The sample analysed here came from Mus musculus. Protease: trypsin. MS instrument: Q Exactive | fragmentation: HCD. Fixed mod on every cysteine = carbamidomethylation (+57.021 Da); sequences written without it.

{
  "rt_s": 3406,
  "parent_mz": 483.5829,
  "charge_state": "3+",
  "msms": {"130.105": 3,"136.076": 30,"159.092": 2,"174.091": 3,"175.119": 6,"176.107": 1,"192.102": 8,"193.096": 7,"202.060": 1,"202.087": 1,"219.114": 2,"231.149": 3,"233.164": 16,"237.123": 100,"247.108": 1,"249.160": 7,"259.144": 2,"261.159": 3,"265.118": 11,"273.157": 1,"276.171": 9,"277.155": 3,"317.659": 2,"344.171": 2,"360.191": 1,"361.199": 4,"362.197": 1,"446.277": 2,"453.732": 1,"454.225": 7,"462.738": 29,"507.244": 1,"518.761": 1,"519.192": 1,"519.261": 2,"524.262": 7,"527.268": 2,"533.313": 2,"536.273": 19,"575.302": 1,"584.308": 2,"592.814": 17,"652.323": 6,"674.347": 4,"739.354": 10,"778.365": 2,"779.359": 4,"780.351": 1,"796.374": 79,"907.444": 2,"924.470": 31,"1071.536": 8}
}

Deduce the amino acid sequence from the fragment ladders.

The precursor, m/z 483.5829 with charge state 3+, has neutral mass 1447.727 Da.

y series, read from the C-terminus, starting from water plus a proton (19.018):
y1 175.119: +156.101 = R
y2 361.199: +186.080 = W
y3 524.262: +163.063 = Y
y4 652.323: +128.061 = Q
y5 739.354: +87.031 = S
y6 796.374: +57.020 = G
y7 924.470: +128.096 = K
y8 1071.536: +147.066 = F
Between the last y ion and the whole peptide (MH+): 377.20 = a gap of unknown composition

Result: [377.20 Da]FKGSQYWR, incomplete where a mass is shown.

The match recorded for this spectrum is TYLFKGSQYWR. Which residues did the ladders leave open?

377.20 = TYL (calculated 377.195)
Peptide mass: 1447.725 Da (calculated).

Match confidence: near certain, 99%
Assigned peaks:
175.119 → y1
361.199 → y2
524.262 → y3
652.323 → y4
739.354 → y5
796.374 → y6
924.470 → y7
462.738 → y7^2
1071.536 → y8
536.273 → y8^2
592.814 → y9^2
674.347 → y10^2
265.118 → b2
344.171 → y2-NH3
778.365 → y6-H2O
907.444 → y7-NH3
453.732 → y7-H2O^2
454.225 → y7-NH3^2
527.268 → y8-H2O^2
247.108 → b2-H2O
360.191 → b3-H2O
237.123 → a2
233.164 → internal LF-CO
249.160 → internal YL-CO
261.159 → internal LF
273.157 → internal KGS
276.171 → internal FK
277.155 → internal YL
446.277 → internal LFKG
136.076 → imm(Y)
159.092 → imm(W)